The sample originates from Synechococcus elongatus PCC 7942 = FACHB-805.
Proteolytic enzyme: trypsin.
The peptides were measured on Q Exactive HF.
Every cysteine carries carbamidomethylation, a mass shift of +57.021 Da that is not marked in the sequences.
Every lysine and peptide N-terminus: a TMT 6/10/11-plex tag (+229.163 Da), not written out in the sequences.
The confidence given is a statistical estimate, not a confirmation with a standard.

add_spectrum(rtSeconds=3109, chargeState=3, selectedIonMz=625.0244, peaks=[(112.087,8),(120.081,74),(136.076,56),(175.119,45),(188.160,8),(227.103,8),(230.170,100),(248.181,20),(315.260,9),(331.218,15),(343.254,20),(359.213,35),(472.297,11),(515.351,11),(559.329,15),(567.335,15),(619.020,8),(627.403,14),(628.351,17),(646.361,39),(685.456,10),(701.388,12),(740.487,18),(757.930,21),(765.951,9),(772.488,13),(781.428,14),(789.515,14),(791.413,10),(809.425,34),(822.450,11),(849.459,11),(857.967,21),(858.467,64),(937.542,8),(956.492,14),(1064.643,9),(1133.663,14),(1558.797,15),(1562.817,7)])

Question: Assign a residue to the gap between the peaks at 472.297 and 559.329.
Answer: Gap of 87.032 observed, consistent with residue mass 87.032 for serine (S).

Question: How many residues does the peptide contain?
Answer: 12 residues in total.

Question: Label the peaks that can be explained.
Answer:
mz,ion
175.119,y1
789.515,y5
1064.643,y7
701.388,y10++
757.930,y11++
359.213,b1
472.297,b2
559.329,b3
646.361,b4
809.425,b5
956.492,b6
515.351,y2-NH3
685.456,y4-NH3
772.488,y5-NH3
628.351,b4-H2O
791.413,b5-H2O
331.218,a1
781.428,a5
619.020,parent-H2O+++
112.087,imm(R-NH3)
120.081,imm(F)
136.076,imm(Y)
230.170,cleaved tag

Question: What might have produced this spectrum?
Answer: ELSSYFQSGLKR (99%)
Likely co-fragmented peptide: IIGGGLPVGAYGGKR, charge 3, m/z 625.05; its peaks: b5 627.403, b6 740.487, y7 937.542, y9 1133.663